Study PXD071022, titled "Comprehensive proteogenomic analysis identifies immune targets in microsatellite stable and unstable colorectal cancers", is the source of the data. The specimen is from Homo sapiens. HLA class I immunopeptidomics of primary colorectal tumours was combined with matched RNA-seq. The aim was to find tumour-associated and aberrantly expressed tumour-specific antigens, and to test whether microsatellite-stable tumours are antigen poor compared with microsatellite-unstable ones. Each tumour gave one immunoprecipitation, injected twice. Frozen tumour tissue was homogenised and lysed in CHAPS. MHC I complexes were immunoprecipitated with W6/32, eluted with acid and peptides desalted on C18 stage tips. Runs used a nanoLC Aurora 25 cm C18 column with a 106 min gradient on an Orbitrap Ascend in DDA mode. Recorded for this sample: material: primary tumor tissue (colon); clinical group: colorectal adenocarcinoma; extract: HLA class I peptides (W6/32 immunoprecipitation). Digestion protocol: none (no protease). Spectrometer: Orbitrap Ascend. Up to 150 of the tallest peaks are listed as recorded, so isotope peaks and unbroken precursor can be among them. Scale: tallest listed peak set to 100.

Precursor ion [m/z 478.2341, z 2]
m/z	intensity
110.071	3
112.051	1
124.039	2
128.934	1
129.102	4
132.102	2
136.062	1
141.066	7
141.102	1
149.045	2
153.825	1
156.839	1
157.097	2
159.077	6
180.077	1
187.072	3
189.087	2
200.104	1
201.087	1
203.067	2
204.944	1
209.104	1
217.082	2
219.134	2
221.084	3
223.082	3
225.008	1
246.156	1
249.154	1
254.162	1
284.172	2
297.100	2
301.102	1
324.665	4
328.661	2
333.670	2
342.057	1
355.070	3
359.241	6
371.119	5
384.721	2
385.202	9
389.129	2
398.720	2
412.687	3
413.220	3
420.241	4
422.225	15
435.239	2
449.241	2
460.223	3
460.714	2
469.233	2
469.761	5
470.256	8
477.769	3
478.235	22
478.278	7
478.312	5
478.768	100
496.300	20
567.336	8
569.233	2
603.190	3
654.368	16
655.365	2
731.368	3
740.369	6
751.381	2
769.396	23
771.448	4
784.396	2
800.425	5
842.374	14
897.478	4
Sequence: GEDSAHARL
Reliability: very high, 99%
Molecular formula: C38H62N14O15; Error: +1.8 ppm; Cleavages seen: 6 of 8; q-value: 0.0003; From protein: SH2 domain-containing protein 2A (SH2D2A, Q9NP31); Organism: Homo sapiens; Precursor neutral mass: 954.454 Da; Order taken from the database: G1-E2, A7-R8
Marked peaks: 132.102 is y1, 359.241 is y3, 496.300 is y4, 567.336 is y5, 284.172 is y5(2+), 654.368 is y6, 769.396 is y7, 385.202 is y7(2+), 187.072 is b2, 389.129 is b4, 412.687 is b8(2+), 751.381 is y7-H2O, 371.119 is b4-H2O, 159.077 is a2, 469.233 is precursor-H2O(2+), 478.235 is precursor(2+), 203.067 is int(DS), 209.104 is int(AH), 110.071 is H immonium